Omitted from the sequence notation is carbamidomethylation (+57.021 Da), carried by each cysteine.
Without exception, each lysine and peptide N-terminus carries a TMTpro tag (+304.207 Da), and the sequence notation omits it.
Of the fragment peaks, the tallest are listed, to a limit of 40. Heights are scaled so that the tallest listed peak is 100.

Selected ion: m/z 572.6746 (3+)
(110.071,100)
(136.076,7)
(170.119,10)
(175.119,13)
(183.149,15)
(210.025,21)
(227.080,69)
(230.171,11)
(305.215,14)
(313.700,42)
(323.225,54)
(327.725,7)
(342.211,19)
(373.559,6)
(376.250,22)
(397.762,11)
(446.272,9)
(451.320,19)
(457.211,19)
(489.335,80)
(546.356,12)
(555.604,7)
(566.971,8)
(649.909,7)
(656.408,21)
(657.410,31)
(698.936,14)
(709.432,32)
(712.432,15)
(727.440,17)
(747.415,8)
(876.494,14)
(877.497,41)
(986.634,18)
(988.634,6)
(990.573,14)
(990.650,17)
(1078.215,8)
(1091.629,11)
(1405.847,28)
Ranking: {"ALHTLGYPIVATR": 0.99}
Mods: only the fixed ones | Calculated monoisotopic mass: 1715.0055 Da | Mass error: -2.0 ppm | Backbone bonds with an ion: 8 of 12 | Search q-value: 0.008
Ions assigned:
110.071,immonium H
136.076,immonium Y
175.119,y1
305.215,cleaved tag
313.700,b3(2+)
376.250,b1
446.272,y4
489.335,b2
656.408,y6
709.432,b4-H2O
727.440,b4
876.494,y8

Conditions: Digested with trypsin. The measurements were made on Orbitrap Exploris 480. These are deconvoluted peaks, so an ion of higher charge, the precursor included, can appear at its 1+ m/z.